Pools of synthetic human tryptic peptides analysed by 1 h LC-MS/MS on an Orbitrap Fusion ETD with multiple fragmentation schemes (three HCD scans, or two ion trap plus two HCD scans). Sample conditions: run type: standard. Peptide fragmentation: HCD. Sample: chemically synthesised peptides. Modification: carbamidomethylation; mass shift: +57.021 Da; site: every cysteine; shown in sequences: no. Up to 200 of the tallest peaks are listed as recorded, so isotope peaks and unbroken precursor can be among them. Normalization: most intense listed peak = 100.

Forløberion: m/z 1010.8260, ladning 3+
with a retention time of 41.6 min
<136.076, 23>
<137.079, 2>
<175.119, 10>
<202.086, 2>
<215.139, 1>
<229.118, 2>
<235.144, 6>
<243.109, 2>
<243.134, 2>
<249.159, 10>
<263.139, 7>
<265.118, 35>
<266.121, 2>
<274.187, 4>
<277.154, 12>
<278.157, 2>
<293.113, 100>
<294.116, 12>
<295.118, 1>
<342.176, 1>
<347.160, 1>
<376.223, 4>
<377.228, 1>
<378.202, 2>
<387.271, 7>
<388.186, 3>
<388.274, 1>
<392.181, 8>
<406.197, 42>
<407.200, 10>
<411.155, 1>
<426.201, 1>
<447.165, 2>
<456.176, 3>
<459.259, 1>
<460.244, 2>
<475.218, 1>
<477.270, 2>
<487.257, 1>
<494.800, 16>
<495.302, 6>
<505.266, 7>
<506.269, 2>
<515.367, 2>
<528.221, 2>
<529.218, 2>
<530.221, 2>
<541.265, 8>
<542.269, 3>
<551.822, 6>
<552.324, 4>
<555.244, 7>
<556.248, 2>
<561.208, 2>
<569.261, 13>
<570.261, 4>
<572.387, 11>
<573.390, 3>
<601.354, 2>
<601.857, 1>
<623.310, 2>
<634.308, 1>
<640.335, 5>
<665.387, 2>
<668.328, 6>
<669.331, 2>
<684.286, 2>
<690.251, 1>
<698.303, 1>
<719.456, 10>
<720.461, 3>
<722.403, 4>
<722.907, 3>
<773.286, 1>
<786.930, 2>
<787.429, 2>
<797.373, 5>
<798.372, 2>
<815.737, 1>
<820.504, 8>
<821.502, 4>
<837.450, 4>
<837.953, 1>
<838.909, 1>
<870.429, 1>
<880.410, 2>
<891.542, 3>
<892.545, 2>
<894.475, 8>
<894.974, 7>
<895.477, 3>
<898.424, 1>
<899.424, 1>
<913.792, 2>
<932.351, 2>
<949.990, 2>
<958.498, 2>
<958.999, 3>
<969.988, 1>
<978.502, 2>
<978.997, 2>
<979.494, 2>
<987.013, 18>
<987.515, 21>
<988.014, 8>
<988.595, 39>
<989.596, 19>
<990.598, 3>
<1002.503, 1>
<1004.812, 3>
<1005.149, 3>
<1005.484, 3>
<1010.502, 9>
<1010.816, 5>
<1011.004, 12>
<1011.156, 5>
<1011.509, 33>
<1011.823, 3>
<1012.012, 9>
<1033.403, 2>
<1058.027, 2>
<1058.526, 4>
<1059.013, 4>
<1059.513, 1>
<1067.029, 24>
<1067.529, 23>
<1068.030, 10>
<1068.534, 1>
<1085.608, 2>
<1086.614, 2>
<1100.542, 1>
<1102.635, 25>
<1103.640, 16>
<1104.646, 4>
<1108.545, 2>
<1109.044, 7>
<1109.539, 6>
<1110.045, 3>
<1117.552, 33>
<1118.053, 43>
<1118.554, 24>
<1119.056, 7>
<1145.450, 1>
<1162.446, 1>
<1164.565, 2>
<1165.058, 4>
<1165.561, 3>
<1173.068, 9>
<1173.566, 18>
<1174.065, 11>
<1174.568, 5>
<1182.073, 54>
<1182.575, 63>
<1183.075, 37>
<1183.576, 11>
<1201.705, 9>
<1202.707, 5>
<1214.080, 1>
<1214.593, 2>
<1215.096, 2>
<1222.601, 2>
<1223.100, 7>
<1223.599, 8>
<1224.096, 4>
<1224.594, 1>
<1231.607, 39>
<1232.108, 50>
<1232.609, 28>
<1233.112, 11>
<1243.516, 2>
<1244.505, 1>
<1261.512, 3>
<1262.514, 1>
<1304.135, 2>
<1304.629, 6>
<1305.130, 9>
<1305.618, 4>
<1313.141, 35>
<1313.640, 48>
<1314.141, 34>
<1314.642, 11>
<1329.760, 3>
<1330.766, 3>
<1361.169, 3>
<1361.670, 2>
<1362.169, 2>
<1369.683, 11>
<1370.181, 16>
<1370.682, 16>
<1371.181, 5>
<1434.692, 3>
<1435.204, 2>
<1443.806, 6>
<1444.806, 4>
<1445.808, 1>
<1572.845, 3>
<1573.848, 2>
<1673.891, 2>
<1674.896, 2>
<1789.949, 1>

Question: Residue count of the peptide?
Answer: 26 residues long.

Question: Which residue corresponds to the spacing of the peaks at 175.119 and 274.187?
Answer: Taking the difference yields 99.068, in agreement with valine (V), residue mass 99.068.

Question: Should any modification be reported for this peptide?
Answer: No, none to report.

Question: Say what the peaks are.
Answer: y1 (175.119), y2 (274.187), y3 (387.271), y4 (515.367), y5 (572.387), y6 (719.456), y7 (820.504), y8 (891.542), y9 (988.595), y9++ (494.800), y10 (1102.635), y10++ (551.822), y11 (1201.705), y11++ (601.354), y12 (1329.760), y12++ (665.387), y13 (1443.806), y13++ (722.403), y14 (1572.845), y14++ (786.930), y15 (1673.891), y15++ (837.450), y16++ (894.475), y17++ (958.498), y18++ (987.013), y19++ (1067.029), y20++ (1117.552), y21++ (1182.073), y22++ (1231.607), y23++ (1313.141), y24++ (1369.683), b2 (293.113), b3 (406.197), b4 (569.261), b5 (668.328), b6 (797.373), b7 (898.424), y10-NH3 (1085.608), y17-NH3++ (949.990), y18-NH3++ (978.502), y19-H2O++ (1058.027), y20-H2O++ (1108.545), y20-NH3++ (1109.044), y21-H2O++ (1173.068), y21-NH3++ (1173.566), y22-H2O++ (1222.601), y22-NH3++ (1223.100), y23-H2O++ (1304.135), y23-NH3++ (1304.629), y24-NH3++ (1361.169), b3-H2O (388.186), b7-H2O (880.410), a2 (265.118), a3 (378.202), a4 (541.265), a5 (640.335), a7 (870.429), prec-H2O+++ (1004.812), int EI-CO (215.139), int VE (229.118), int YV-CO (235.144), int QN (243.109), int EI (243.134), int IY-CO (249.159), int YV (263.139), int IY (277.154), int NQV (342.176), int IYV (376.223), int YVE (392.181), int TCGQ (447.165), int EIYV (505.266), imm Y (136.076), imm Y iso1 (137.079), a2 iso1 (266.121), int IY iso1 (278.157), b2 iso1 (294.116), b2 iso2 (295.118), int IYV iso1 (377.228), y3 iso1 (388.274), b3 iso1 (407.200), y9++ iso1 (495.302), int EIYV iso1 (506.269), a4 iso1 (542.269), y10++ iso1 (552.324), b4 iso1 (570.261), y5 iso1 (573.390), y11++ iso1 (601.857), b5 iso1 (669.331), y6 iso1 (720.461), y13++ iso1 (722.907), y14++ iso1 (787.429), b6 iso1 (798.372), y7 iso1 (821.502), y15++ iso1 (837.953), y8 iso1 (892.545), y16++ iso1 (894.974), y16++ iso2 (895.477), b7 iso1 (899.424), y17++ iso1 (958.999), y18-NH3++ iso1 (978.997), y18-NH3++ iso2 (979.494), y18++ iso1 (987.515), y18++ iso2 (988.014), y9 iso1 (989.596), y9 iso2 (990.598), prec-H2O+++ iso1 (1005.149), prec-H2O+++ iso2 (1005.484), y19-H2O++ iso1 (1058.526), y19++ iso1 (1067.529), y19++ iso2 (1068.030), y19++ iso3 (1068.534), y10-NH3 iso1 (1086.614), y10 iso1 (1103.640), y10 iso2 (1104.646), y20-NH3++ iso1 (1109.539), y20-NH3++ iso2 (1110.045), y20++ iso1 (1118.053), y20++ iso2 (1118.554), y20++ iso3 (1119.056), y21-NH3++ iso1 (1174.065), y21-NH3++ iso2 (1174.568), y21++ iso1 (1182.575), y21++ iso2 (1183.075), y21++ iso3 (1183.576), y11 iso1 (1202.707), y22-NH3++ iso1 (1223.599), y22-NH3++ iso2 (1224.096), y22-NH3++ iso3 (1224.594), y22++ iso1 (1232.108), y22++ iso2 (1232.609), y22++ iso3 (1233.112), y23-NH3++ iso1 (1305.130), y23++ iso1 (1313.640), y23++ iso2 (1314.141), y23++ iso3 (1314.642), y12 iso1 (1330.766), y24-NH3++ iso1 (1361.670), y24-NH3++ iso2 (1362.169), y24++ iso1 (1370.181), y24++ iso2 (1370.682), y24++ iso3 (1371.181), y13 iso1 (1444.806), y13 iso2 (1445.808), y14 iso1 (1573.848), y15 iso1 (1674.896)

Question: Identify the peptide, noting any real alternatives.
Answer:
1. YEIYVETCGQNTENQVNPATFGKLVR [99%]

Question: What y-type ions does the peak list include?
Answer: y1, y2, y3, y4, y5, y6, y7, y8, y9, y10, y11, y12, y13, y14, y15, y16, y17, y18, y19, y20, y21, y22, y23 and y24.

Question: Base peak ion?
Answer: m/z 293.113 = b2; the first 2 residues (YE), charge 1+.

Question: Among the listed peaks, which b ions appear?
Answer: b2, b3, b4, b5, b6 and b7.

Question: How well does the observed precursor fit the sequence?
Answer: The calculated value is m/z 1010.8257, and the resulting error is +0.3 ppm.